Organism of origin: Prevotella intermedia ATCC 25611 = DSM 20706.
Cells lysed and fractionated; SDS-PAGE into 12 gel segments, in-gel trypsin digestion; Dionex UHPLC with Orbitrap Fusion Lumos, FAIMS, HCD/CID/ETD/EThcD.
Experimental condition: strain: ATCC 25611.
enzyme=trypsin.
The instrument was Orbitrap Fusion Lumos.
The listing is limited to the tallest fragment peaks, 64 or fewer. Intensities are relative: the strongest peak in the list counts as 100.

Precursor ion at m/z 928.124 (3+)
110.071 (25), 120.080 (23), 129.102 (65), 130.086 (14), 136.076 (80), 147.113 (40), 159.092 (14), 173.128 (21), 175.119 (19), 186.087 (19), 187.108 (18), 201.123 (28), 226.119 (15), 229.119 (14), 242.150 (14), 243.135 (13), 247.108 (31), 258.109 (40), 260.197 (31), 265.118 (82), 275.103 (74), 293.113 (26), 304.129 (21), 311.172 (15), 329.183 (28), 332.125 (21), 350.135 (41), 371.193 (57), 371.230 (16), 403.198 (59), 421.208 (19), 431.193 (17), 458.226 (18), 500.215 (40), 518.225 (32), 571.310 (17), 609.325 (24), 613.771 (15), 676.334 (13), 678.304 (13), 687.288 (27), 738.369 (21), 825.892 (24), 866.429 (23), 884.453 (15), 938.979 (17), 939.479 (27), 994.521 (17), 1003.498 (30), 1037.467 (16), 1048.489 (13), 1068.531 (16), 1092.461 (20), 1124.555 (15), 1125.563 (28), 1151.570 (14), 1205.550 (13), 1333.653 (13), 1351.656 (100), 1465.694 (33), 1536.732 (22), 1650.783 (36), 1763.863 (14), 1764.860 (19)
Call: EYGVSIQELINANPEMKQEGYELK
Match probability: 0.99
Molecular formula: C122H192N30O42S
Share of listed intensity explained: 73%
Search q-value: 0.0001
Measured neutral mass: 2781.350 Da
Order taken from the database: E1-Y2, V4-Q7, P14-E15, G20-E22
Peak assignments: y11 1351.656, a2 265.118, imm. Y 136.076, b2-H2O 275.103, y1-H2O 129.102, IQE internal 371.193, b3 350.135, y1 147.113, QE internal 258.109, y14 1650.783, y12 1465.694, b5-H2O 518.225, y2 260.197, y17++ 1003.498, y9 1125.563, SI internal 201.123, SIQ internal 329.183, y16++ 13C 939.479, b2 293.113, y14++ 825.892, y5 609.325, y7 866.429, y13 1536.732, y6 738.369, b3-H2O 332.125, SI-CO internal 173.128, y15 13C 1764.860, NA internal 186.087, VS internal 187.108, SIQE internal 458.226, b4-H2O 431.193, y16++ 938.979, y8 994.521, y3-H2O 371.230, SIQ-H2O internal 311.172, y15 1763.863, IQ internal 242.150, y1-NH3 130.086, y11++ 676.334, EL internal 243.135, y11-H2O 1333.653